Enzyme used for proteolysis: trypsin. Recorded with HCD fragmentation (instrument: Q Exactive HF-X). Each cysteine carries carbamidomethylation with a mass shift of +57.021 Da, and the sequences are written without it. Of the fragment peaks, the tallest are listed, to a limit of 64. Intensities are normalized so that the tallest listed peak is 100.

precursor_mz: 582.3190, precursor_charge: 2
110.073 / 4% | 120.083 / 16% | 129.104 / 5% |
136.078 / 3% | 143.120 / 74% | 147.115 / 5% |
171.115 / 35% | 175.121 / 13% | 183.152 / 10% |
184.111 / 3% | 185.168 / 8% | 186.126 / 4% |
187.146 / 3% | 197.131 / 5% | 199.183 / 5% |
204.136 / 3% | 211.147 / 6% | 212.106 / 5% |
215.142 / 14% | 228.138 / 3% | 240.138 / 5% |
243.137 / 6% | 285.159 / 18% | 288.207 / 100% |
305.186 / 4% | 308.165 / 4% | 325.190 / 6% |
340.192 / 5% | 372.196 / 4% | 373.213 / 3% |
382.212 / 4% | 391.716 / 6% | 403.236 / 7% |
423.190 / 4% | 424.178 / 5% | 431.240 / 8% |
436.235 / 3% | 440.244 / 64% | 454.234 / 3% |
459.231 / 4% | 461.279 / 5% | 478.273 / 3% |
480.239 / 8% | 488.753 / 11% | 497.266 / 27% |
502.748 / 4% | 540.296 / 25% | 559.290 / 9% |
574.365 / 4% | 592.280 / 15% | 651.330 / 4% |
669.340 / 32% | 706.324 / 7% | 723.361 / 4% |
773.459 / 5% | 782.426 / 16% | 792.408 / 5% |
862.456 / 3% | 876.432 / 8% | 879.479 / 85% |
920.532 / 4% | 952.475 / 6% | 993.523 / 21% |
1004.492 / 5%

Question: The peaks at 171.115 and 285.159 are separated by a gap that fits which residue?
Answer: Gap 114.044: asparagine (N), residue mass 114.043.

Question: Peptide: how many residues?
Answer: Residue count: 10.

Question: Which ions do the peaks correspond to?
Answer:
  175.12 y1 +R
  288.21 y2 +I
  403.24 y3 +D
  540.30 y4 +H
  669.34 y5 +E
  782.43 y6 +L
  391.72 y6(2+)
  879.48 y7 +P
  440.24 y7(2+)
  993.52 y8 +N
  497.27 y8(2+)
  171.12 b2 +GI
  285.16 b3 +N
  382.21 b4 +P
  876.43 b8
  651.33 y5-18
  862.46 y7-17
  431.24 y7-18(2+)
  488.75 y8-17(2+)
  478.27 b5-17
  372.20 b7-18(2+)
  143.12 a2
  183.15 int(PL-28)
  184.11 int(NP-28)
  211.15 int(PL)
  212.11 int(NP)
  215.14 int(LE-28)
  228.14 int(IN)
  243.14 int(LE)
  325.19 int(INP)
  340.19 int(PLE)
  454.23 int(NPLE)
  592.28 int(PLEHD)
  110.07 immonium H

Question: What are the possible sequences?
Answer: GINPLEHDIR (very strong, 99%)

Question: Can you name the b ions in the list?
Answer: b2, b3, b4 and b8.

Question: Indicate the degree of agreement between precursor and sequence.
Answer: Against the calculated m/z of 582.3120, the error is +12.0 ppm.

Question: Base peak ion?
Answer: At m/z 288.207 the ion is y2, which denotes the last 2 residues (IR), charge 1+.